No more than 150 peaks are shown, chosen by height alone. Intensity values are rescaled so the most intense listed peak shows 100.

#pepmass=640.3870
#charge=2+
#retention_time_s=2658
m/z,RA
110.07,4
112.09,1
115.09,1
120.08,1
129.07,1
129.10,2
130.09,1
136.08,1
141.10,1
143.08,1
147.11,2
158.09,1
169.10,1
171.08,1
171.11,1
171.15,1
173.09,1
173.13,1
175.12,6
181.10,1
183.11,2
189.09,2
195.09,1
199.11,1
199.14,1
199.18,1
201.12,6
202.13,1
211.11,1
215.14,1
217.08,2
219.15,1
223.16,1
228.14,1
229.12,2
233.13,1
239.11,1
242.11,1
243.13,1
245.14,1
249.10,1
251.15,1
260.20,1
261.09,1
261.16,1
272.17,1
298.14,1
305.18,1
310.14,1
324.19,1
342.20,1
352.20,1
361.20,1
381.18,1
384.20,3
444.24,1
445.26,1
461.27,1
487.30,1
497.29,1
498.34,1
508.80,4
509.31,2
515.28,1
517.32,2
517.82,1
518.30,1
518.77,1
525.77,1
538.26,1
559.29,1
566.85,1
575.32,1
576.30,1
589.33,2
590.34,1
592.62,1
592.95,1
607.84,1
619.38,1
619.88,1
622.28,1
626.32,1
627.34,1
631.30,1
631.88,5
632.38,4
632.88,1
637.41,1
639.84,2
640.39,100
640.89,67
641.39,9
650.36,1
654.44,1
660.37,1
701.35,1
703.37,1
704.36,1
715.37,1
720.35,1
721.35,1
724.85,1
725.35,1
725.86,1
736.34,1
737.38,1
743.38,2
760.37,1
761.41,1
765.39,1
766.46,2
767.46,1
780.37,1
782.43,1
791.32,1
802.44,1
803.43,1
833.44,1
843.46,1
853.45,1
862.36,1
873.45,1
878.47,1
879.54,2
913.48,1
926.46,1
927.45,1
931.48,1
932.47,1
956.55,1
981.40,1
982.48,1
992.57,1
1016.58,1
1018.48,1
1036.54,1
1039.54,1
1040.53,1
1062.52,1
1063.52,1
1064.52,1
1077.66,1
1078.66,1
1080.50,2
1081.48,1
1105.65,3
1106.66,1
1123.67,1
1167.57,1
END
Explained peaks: 175.12 = y1; 498.34 = y4; 654.44 = y5; 517.32 = y8++; 566.85 = y9++; 384.20 = b3; 497.29 = b4; 782.43 = b6; 992.57 = b8; 1105.65 = b9; 158.09 = y1-NH3; 637.41 = y5-NH3; 766.46 = y6-NH3; 879.54 = y7-NH3; 508.80 = y8-NH3++; 219.15 = a2; 1077.66 = a9; 640.39 = prec++; 110.07 = Imm-H; 112.09 = Imm-R-NH3; 120.08 = Imm-F; 509.31 = y8-NH3++ 13C; 517.82 = y8++ 13C; 640.89 = prec++ 13C; 641.39 = prec++ 13C2; 767.46 = y6-NH3 13C; 1078.66 = a9 13C; 1106.66 = b9 13C
Candidates, best first:
- FVHIERPILR - 0.99
Calculated mass: 1278.7561 Da; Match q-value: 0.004; Protein: Aspartyl aminopeptidase (Dnpep, A6JW17); Residues: 159-168; Precursor neutral mass: 1278.759 Da
Looks chimeric with: SEMEVQDAELK [z=2] - 147.11 = y1; 217.08 = b2; 260.20 = y2; 703.37 = y6; 802.44 = y7; 931.48 = y8; 1062.52 = y9

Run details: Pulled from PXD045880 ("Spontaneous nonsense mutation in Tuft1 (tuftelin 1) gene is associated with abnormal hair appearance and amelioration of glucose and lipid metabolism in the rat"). Sample origin: Rattus norvegicus. Sample conditions: strain: BXH6 recombinant inbred; material: liver; genotype: wild type. Proteins were proteolysed with trypsin. Mass spectrometer: Orbitrap Exploris 480. Fragmentation method: HCD.